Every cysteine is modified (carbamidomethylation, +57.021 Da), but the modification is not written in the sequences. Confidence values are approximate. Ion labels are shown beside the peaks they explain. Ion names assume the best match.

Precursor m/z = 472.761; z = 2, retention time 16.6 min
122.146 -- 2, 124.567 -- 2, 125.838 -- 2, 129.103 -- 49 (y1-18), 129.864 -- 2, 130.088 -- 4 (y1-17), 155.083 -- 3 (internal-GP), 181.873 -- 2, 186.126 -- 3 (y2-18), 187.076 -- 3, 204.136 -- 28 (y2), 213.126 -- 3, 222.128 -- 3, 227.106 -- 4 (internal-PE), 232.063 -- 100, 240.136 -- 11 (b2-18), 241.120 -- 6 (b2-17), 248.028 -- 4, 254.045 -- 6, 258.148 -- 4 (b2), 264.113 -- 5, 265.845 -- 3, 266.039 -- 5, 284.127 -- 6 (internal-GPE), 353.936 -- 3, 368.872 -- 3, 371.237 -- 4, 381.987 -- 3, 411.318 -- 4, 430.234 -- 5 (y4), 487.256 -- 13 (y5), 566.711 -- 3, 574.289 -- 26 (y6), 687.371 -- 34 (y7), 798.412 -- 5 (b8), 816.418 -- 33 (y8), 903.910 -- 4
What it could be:
* KELSGPEGK [99%]
Mods: none
Elemental formula: C40H69N11O15
Calculated mass: 943.4975 Da
Intensity explained: 59%
Bonds covered: 7 of 8
Measured neutral mass: 943.507 Da
Residues whose order the peaks leave open: P6-E7

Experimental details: Source species: Homo sapiens. The proteins underwent trypsin digestion. Precursors were fragmented using HCD.